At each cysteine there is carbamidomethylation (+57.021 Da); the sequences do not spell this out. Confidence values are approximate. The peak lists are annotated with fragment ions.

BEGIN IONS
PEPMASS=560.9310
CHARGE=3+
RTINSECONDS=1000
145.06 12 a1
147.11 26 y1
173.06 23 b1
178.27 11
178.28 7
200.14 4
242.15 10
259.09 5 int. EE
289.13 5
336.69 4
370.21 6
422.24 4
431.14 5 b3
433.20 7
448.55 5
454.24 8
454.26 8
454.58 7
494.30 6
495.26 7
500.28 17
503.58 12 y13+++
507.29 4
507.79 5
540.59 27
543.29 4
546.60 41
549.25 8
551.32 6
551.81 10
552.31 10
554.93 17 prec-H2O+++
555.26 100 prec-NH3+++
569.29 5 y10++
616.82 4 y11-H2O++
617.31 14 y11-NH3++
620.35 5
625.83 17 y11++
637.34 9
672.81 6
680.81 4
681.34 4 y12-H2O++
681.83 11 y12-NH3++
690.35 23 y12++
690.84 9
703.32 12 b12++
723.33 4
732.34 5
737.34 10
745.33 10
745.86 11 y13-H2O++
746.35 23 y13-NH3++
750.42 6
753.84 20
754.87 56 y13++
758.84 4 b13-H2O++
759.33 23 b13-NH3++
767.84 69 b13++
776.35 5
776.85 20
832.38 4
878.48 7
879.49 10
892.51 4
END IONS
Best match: [Carbamyl]-EEELSRNSRSSSEK
Match probability: 0.40

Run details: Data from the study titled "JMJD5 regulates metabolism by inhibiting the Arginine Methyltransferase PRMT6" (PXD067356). Species listed for the study: Homo sapiens and Mus musculus. The study asks how the dioxygenase JMJD5 acts on its targets and identifies arginine hydroxylation of ISY1, which then inhibits PRMT6. These runs analyse ISY1 in the presence of wild-type or catalytically dead JMJD5, in triplicate, presumably to detect the JMJD5-dependent hydroxylation. The sample: genotype: JMJD5 catalytically dead mutant. The digesting enzyme was trypsin. Mass spectrometer Orbitrap Fusion Lumos, fragmentation HCD.